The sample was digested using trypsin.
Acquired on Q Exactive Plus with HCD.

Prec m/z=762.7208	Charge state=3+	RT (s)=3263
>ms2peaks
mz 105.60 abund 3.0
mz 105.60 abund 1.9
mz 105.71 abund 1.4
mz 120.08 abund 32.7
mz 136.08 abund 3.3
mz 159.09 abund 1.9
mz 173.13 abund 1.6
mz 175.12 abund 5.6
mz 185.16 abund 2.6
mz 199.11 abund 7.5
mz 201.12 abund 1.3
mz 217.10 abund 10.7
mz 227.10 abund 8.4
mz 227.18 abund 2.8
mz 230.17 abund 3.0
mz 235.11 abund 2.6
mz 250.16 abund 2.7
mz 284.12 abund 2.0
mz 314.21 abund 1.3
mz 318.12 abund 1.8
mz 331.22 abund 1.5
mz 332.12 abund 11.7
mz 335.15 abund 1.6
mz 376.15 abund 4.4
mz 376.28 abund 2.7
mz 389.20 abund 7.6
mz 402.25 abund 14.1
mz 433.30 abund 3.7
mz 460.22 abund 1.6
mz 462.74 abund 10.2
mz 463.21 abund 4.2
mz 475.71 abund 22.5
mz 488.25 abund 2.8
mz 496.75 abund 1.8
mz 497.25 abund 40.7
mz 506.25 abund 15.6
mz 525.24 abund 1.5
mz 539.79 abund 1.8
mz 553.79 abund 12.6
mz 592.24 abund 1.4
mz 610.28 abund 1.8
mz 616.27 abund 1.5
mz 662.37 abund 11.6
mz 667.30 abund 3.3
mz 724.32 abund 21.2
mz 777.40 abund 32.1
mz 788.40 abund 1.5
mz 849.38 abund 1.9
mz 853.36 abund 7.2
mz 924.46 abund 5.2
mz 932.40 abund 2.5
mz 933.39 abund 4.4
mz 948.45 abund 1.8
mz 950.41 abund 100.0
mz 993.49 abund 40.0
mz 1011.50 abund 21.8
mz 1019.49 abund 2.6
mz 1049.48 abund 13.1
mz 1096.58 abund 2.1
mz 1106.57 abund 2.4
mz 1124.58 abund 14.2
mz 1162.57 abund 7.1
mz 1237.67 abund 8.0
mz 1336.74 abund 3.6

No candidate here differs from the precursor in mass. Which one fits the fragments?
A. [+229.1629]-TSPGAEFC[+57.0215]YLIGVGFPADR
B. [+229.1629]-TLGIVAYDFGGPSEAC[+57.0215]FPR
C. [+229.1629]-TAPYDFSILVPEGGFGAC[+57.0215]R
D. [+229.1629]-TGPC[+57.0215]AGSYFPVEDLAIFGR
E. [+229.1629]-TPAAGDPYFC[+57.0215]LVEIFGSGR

C; [+229.1629]-TAPYDFSILVPEGGFGAC[+57.0215]R. The b and y ion matches total 2 for A, 2 for B, 21 for C, 2 for D and 2 for E.

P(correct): 99%
Peak assignments:
m/z 120.08: imm(F)
m/z 136.08: imm(Y)
m/z 173.13: internal-SI-CO
m/z 175.12: y1
m/z 199.11: internal-PE-CO
m/z 201.12: internal-SI
m/z 217.10: internal-FS-H2O
m/z 227.10: internal-PE
m/z 227.18: internal-IL
m/z 230.17: tag ion
m/z 235.11: internal-FS
m/z 284.12: internal-PEG
m/z 314.21: internal-SIL
m/z 318.12: y2-NH3
m/z 331.22: b1
m/z 335.15: y2
m/z 376.15: internal-PYD
m/z 402.25: b2
m/z 463.21: y4
m/z 475.71: y9^2
m/z 525.24: y10^2
m/z 610.28: y5
m/z 662.37: b4
m/z 667.30: y6
m/z 724.32: y7
m/z 777.40: b5
m/z 853.36: y8
m/z 924.46: b6
m/z 932.40: y9-H2O
m/z 933.39: y9-NH3
m/z 950.41: y9
m/z 993.49: b7-H2O
m/z 1011.50: b7
m/z 1049.48: y10
m/z 1096.58: a8
m/z 1106.57: b8-H2O
m/z 1124.58: b8
m/z 1162.57: y11
m/z 1237.67: b9
m/z 1336.74: b10